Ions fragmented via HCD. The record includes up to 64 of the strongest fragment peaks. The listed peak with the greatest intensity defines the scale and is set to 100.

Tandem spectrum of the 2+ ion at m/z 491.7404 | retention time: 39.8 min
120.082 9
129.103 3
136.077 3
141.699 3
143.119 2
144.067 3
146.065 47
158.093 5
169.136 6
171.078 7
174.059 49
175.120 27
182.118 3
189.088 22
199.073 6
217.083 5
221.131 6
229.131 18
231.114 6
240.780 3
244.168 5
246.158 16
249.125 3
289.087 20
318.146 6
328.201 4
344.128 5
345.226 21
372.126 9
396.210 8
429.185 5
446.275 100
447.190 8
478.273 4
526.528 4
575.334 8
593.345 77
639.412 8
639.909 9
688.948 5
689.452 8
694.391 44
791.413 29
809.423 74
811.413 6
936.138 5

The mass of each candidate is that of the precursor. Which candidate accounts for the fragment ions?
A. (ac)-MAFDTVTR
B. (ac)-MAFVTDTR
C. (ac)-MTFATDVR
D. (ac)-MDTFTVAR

Answer: D
The b and y ion matches total 3 for A, 3 for B, 3 for C and 9 for D.

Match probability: 0.99
Assigned peaks:
175.12	y1
246.16	y2
345.23	y3
446.28	y4
593.35	y5
694.39	y6
809.42	y7
174.06	b1
289.09	b2
158.09	y1-NH3
229.13	y2-NH3
328.20	y3-NH3
575.33	y5-H2O
791.41	y7-H2O
396.21	y7-H2O^2
372.13	b3-H2O
146.07	a1
189.09	int(DT-CO)
199.07	int(DT-H2O)
217.08	int(DT)
221.13	int(TF-CO)
231.11	int(TF-H2O)
249.13	int(TF)
120.08	immonium F